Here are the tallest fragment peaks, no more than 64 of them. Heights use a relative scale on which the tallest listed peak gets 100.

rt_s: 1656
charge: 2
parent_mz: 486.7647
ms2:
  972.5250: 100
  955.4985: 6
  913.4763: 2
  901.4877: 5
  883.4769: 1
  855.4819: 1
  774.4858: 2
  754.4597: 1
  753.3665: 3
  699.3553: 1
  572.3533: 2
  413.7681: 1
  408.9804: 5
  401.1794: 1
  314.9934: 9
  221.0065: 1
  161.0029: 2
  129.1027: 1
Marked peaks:
y6: 572.3533
b3: 401.1794
b6: 699.3553
b8: 883.4769
b7-NH3: 753.3665
a8: 855.4819
precursor: 972.5250
First choice: REDAARAIA [90%]
Calculated mass: 971.5148 Da; Precursor error: +0.0 ppm; Explained intensity: 75%; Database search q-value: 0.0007; From protein: Eukaryotic translation initiation factor 3 subunit G (EIF3G, O75821); Protein's organism: Homo sapiens; Neutral mass: 971.515 Da; Residues the ladder does not order: R1-D3, A4-R6, A7-I8

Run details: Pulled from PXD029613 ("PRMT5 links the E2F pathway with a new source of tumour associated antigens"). The biological material was derived from Homo sapiens. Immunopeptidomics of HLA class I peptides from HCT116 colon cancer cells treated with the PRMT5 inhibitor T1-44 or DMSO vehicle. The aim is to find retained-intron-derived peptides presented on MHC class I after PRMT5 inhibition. Recorded for this sample: strain: HCT116; material: colon cancer cells. Keep in mind that nobody digested this sample with a protease before measuring it. Analysis was carried out on Orbitrap Fusion Lumos.